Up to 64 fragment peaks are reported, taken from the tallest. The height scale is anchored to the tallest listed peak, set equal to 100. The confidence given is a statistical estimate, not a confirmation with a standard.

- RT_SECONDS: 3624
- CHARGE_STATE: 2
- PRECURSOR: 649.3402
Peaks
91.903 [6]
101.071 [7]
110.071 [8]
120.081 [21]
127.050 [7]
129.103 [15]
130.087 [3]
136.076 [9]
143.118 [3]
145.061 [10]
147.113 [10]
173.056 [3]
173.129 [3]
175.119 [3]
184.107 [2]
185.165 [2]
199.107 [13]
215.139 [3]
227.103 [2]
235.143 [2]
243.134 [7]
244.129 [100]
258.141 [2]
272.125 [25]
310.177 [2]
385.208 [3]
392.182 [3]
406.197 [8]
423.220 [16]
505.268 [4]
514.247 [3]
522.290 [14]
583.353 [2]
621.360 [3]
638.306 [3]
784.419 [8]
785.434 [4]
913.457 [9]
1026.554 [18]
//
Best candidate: [Carbamidomethyl]-DVLEYVVFEK, probability 0.75; alternatively D[Carbamidomethyl]VLEYVVFEK, probability 0.10
These differ only in where the modification sits.
Protein's organism: Homo sapiens
Precursor neutral mass: 1296.666 Da
What each peak is for the first candidate: 120.081 (immonium F); 129.103 (y1-H2O); 130.087 (y1-NH3); 136.076 (immonium Y); 145.061 (a1); 147.113 (y1); 173.056 (b1); 215.139 (LE-CO internal); 243.134 (LE internal); 244.129 (a2); 258.141 (y2-H2O); 272.125 (b2); 385.208 (b3); 392.182 (EYV internal); 406.197 (y3-NH3); 423.220 (y3); 505.268 (y4-NH3); 514.247 (b4); 522.290 (y4); 621.360 (y5); 784.419 (y6); 913.457 (y7); 1026.554 (y8)

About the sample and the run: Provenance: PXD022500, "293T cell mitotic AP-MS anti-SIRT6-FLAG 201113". The sample was taken from Homo sapiens. The sample: strain: HEK293T; material: cells; treatment: paclitaxel (mitotic arrest); time: mitosis; medium: DMEM with 10% fetal bovine serum; extract: anti-FLAG immunoprecipitation, in-gel digest. Enzyme: trypsin. Data were collected with HCD fragmentation on Q Exactive HF.